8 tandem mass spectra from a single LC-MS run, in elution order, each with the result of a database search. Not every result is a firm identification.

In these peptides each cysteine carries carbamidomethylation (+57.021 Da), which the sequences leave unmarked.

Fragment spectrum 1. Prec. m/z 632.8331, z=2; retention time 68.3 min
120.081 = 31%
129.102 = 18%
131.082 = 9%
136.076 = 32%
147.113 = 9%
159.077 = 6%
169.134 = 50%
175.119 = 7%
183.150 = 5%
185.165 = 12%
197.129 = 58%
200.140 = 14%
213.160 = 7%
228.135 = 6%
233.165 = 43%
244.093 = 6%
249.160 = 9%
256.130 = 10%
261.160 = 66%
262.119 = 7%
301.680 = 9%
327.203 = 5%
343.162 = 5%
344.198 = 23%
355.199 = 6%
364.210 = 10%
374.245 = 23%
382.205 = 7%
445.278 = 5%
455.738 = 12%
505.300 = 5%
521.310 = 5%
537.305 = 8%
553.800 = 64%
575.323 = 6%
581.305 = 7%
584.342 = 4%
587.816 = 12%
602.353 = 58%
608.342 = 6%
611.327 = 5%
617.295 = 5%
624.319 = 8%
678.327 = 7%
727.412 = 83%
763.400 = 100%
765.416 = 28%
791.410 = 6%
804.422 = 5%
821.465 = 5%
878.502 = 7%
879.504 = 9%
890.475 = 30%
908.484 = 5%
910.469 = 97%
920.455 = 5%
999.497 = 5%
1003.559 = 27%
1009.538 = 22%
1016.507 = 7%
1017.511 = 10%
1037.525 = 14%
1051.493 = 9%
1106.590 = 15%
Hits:
1. SAPVFPESFGVK, confident, 99%
Mass error: +1.3 ppm; Backbone bonds with an ion: 6 of 11; Precursor neutral mass: 1263.652 Da
Peak assignments:
120.081  imm(F)
129.102  y1-18
131.082  a2
147.113  y1
159.077  b2
228.135  a3
256.130  b3
327.203  a4
344.198  int. PVF
355.199  b4
382.205  y7(2+)
455.738  y8(2+)
537.305  y5
553.800  y10(2+)
581.305  b6-18
617.295  int. PESFGV
624.319  p-17(2+)
763.400  y7
910.469  y8
1009.538  y9
1106.590  y10
Probable second peptide in the scan: IFLYPNAGQLK, charge 2, m/z 632.36; its peaks: b2 261.160, b3 374.245, y4 445.278, y7 727.412, y8 890.475, y9 1003.559

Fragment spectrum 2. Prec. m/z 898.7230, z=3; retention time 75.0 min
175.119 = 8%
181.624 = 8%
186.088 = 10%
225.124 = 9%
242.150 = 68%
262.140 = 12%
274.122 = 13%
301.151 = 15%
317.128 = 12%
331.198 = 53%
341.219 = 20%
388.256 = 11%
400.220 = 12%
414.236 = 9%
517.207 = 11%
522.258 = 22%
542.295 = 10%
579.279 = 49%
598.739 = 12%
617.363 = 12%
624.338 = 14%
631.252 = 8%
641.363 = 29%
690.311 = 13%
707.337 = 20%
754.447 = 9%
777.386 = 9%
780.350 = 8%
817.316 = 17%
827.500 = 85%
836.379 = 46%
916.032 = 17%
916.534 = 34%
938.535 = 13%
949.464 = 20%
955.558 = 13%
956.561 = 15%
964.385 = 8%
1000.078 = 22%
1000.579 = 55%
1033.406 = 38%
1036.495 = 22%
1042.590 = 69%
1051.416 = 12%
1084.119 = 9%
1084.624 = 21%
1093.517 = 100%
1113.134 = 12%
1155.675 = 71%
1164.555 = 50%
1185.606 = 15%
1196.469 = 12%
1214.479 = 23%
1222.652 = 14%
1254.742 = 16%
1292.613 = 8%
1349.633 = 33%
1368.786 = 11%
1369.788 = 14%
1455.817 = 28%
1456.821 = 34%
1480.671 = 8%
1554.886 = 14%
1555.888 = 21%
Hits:
1. LCGGAGDADFSYMGQAGSIEQGPYDK, confident, 99%
Mass error: +3.6 ppm; Backbone bonds with an ion: 17 of 25; Precursor neutral mass: 2693.147 Da
Peak assignments:
186.088  int. GGA
262.140  y2
274.122  b2
317.128  int. MGQ
522.258  y4
579.279  y5
631.252  b7
690.311  y6-17
707.337  y6
817.316  b9
836.379  y7
949.464  y8
964.385  b10
1033.406  b11-18
1036.495  y9
1051.416  b11
1093.517  y10
1164.555  y11
1196.469  b12-18
1214.479  b12
1292.613  y12
1349.633  y13
1480.671  y14
Probable second peptide in the scan: LQVSNVLSQPLTQAAVK, charge 2, m/z 898.52; its peaks: b2 242.150, b3 341.219, y4 388.256, b5 542.295, y6 617.363, b6 641.363, b7 754.447, y8 827.500, y9 955.558, y10 1042.590, y11 1155.675, y12 1254.742, y13 1368.786, y14 1455.817, y15 1554.886

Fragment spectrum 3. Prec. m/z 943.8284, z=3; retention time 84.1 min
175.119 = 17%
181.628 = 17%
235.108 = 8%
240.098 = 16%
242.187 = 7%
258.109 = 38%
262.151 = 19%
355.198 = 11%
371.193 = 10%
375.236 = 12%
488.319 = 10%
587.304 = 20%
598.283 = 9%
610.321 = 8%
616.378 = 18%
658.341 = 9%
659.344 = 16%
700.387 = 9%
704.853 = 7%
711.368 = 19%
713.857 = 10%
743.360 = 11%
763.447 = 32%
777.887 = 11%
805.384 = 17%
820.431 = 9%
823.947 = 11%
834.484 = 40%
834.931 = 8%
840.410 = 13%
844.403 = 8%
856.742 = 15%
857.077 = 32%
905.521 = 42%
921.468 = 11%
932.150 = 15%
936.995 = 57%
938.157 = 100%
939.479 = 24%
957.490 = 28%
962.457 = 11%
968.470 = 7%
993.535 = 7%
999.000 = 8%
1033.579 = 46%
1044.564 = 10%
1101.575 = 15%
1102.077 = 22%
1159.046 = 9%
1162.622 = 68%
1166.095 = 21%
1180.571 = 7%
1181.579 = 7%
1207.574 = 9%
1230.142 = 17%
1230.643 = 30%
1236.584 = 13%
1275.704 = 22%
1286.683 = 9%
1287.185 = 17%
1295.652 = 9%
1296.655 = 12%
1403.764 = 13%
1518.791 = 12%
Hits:
1. EQIKEDTLPEKDQIEQAAFQIISR, confident, 99%
Mass error: +2.7 ppm; Backbone bonds with an ion: 21 of 23; Precursor neutral mass: 2828.463 Da
Peak assignments:
175.119  y1
240.098  b2-18
242.187  int. IK
258.109  b2
262.151  y2
355.198  int. PEK
371.193  b3
375.236  y3
488.319  y4
598.283  int. PEKDQ
610.321  b5-18
616.378  y5
704.853  b12-18(2+)
711.368  int. PEKDQI
713.857  b12(2+)
743.360  b6
763.447  y6
777.887  b13(2+)
820.431  y21(3+)
823.947  y14(2+)
834.484  y7
844.403  b7
905.521  y8
936.995  y16(2+)
938.157  p-17(3+)
939.479  b8-18
957.490  b8
993.535  y17(2+)
1033.579  y9
1101.575  y19(2+)
1102.077  y19(2+)+i
1162.622  y10
1166.095  y20(2+)
1230.142  y21(2+)
1230.643  y21(2+)+i
1275.704  y11
1286.683  y22(2+)
1287.185  y22(2+)+i
1403.764  y12
1518.791  y13

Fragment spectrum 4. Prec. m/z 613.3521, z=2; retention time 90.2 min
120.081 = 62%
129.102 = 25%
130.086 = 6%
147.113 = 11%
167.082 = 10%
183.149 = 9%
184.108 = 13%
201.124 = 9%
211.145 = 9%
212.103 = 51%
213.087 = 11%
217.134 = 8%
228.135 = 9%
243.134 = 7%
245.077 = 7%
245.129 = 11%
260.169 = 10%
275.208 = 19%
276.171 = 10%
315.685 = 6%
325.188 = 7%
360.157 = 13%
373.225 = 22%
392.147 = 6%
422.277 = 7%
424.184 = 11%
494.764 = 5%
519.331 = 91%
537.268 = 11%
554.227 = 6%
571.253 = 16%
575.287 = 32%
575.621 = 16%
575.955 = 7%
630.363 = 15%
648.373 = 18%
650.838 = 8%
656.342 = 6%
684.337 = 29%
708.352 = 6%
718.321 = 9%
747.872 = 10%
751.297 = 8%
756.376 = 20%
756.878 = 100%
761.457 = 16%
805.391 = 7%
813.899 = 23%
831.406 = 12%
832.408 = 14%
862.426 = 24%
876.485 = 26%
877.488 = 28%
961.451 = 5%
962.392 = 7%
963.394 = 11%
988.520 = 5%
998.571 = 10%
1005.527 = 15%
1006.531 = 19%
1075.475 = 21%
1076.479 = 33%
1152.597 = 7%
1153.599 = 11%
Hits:
1. VQLLDWNPLK, tentative, 60%
Precursor neutral mass: 1224.690 Da
Peak assignments:
129.102  y1-18
130.086  y1-17
147.113  y1
228.135  b2
998.571  y8

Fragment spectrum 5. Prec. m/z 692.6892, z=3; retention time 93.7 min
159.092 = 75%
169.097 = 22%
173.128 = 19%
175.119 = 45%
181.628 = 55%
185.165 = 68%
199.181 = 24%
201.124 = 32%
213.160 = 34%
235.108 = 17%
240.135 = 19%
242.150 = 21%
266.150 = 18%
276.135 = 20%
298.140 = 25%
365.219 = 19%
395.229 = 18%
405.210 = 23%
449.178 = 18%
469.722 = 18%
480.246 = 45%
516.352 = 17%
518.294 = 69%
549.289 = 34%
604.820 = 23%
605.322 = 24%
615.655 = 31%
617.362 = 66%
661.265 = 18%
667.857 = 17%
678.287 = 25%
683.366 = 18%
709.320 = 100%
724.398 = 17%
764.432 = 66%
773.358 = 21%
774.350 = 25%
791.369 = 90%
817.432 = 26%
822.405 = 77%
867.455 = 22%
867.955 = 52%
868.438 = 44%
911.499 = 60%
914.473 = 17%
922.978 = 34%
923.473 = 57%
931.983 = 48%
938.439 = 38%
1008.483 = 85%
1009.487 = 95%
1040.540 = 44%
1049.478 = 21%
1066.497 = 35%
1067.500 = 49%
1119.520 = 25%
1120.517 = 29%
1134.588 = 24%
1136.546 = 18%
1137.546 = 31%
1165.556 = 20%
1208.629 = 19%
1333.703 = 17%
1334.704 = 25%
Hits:
1. EKMPPAVDPAEFFVLTER, fairly confident, 90%
Mass error: +2.9 ppm; Backbone bonds with an ion: 8 of 17; Precursor neutral mass: 2075.046 Da
Peak assignments:
175.119  y1
235.108  b4-17(2+)
240.135  b2-18
266.150  int. PPA
298.140  int. PAE
365.219  int. PPAV
405.210  y3
480.246  int. PPAVD
518.294  y4
604.820  y10(2+)
605.322  y10(2+)+i
617.362  y5
764.432  y6
911.499  y7
1040.540  y8
1165.556  b11
1208.629  y10
Probable second peptide in the scan: QHEAPDLFQWLCSDSLK, charge 3, m/z 692.00; its peaks: y5 549.289, b6 678.287, y6 709.320, b7 791.369, y7 822.405, b8 938.439, y8 1008.483, b9 1066.497, y9 1136.546

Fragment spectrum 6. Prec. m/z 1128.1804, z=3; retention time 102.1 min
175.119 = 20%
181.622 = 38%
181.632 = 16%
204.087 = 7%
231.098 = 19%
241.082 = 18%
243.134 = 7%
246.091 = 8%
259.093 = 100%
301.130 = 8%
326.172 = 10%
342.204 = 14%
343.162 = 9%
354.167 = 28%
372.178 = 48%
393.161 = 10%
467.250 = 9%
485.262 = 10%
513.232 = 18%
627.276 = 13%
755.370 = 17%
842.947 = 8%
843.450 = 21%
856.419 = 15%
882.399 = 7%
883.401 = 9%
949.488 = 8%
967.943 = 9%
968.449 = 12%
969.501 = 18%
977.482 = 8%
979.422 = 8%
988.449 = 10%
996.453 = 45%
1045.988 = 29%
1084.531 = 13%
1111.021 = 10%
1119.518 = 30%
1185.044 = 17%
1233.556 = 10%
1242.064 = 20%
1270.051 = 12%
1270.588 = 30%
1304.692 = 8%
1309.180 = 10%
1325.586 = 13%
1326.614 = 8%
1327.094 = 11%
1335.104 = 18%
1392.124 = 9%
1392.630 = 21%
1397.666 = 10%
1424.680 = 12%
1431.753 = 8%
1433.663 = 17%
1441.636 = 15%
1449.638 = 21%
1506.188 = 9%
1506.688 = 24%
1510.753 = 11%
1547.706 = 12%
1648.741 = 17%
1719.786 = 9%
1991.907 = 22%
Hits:
1. EEILDNWNMFVGSQATNYGEDLTKNHDEL, confident, 99%
Mass error: +2.9 ppm; Backbone bonds with an ion: 22 of 28; Precursor neutral mass: 3381.519 Da
Peak assignments:
231.098  a2
241.082  b2-18
243.134  y2-18
246.091  int. NM
259.093  b2
301.130  int. NW
342.204  int. ILD
343.162  int. LDN
354.167  b3-18
372.178  b3
393.161  int. NMF
467.250  b4-18
485.262  b4
513.232  y4
627.276  y5
755.370  y6
856.419  y7
882.399  b7-18
967.943  y17(2+)
968.449  y17(2+)+i
969.501  y8
996.453  y18(2+)
1045.988  y19(2+)
1084.531  y9
1119.518  y20(2+)
1185.044  y21(2+)
1233.556  y22-17(2+)
1242.064  y22(2+)
1270.588  y11
1335.104  y23(2+)
1392.124  y24(2+)
1392.630  y24(2+)+i
1433.663  y12
1449.638  y25(2+)
1506.188  y26(2+)
1506.688  y26(2+)+i
1547.706  y13
1648.741  y14
1719.786  y15
1991.907  y18

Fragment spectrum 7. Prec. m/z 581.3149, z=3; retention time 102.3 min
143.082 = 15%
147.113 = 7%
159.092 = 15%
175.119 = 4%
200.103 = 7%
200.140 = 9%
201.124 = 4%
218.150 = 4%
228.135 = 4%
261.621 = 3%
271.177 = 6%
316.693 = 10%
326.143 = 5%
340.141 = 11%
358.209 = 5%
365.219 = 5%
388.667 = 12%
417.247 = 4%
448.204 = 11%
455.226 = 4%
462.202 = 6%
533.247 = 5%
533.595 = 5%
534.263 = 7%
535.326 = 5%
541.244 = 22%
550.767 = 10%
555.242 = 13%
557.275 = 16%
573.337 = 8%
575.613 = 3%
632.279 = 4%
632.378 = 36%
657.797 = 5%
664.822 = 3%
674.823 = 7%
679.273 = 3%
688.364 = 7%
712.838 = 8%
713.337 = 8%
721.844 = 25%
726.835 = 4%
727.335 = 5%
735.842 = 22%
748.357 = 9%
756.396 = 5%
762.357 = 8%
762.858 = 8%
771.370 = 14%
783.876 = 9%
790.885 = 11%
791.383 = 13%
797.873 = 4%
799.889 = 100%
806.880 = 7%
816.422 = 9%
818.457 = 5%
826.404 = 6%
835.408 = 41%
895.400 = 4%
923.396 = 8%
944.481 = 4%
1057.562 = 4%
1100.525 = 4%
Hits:
1. NLWSAILQQDGVLER, fairly confident, 90%
Mass error: +4.0 ppm; Backbone bonds with an ion: 8 of 14; Precursor neutral mass: 1740.923 Da
Peak assignments:
159.092  imm(W)
175.119  y1
200.140  a2
228.135  b2
417.247  y3
573.337  y5
688.364  y6
816.422  y7
944.481  y8
1057.562  y9

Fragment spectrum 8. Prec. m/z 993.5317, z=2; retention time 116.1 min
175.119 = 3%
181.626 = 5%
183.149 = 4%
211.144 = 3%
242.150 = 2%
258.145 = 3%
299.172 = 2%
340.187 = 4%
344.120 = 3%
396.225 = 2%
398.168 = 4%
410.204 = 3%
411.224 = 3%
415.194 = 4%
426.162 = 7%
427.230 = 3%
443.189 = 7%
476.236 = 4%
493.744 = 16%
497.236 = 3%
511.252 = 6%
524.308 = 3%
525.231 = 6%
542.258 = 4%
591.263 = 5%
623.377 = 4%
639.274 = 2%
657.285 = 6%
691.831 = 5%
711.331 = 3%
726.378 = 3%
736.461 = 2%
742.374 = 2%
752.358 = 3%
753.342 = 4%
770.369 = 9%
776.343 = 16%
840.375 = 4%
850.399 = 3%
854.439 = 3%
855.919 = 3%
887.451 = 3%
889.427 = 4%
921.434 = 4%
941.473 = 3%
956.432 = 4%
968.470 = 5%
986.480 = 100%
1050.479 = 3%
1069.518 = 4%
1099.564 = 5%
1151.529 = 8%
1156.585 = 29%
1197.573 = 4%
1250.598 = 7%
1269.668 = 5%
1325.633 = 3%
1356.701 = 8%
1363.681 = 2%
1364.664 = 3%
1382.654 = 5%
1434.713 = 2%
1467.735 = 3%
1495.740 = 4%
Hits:
1. VLPLEALVTEAGEVTEMGK, fairly confident, 90%
Mass error: +4.9 ppm; Backbone bonds with an ion: 8 of 18; Precursor neutral mass: 1985.049 Da
Peak assignments:
623.377  b6
736.461  b7
850.399  y8
887.451  y17(2+)
921.434  y9
1050.479  y10
1151.529  y11
1250.598  y12
1363.681  y13
1434.713  y14
Probable second peptide in the scan: NGDGVVDIGELQQGLQSLGIPLGQDAEEK, charge 3, m/z 993.84; its peaks: b4 344.120, b5 443.189, y4 476.236, b6 542.258, y5 591.263, b7 657.285, b8 770.369, y7 776.343, y8 889.427, b10 956.432, y9 986.480, b11 1069.518, y10 1099.564, y11 1156.585, b12 1197.573, y12 1269.668, b13 1325.633, y13 1356.701, b14 1382.654, b15 1495.740

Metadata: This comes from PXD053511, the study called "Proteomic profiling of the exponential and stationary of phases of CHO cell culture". Organism: Cricetulus griseus. Experimental condition: strain: CHO-K1GS (non-antibody producing); material: cell pellet; medium: CD FortiCHO with 4 mM L-glutamine; treatment: cycloheximide before harvest; dose: 100 µg/ml for 5 min; time: 96 h (exponential phase). Proteolytic enzyme: trypsin. These are HCD spectra acquired on Orbitrap Eclipse.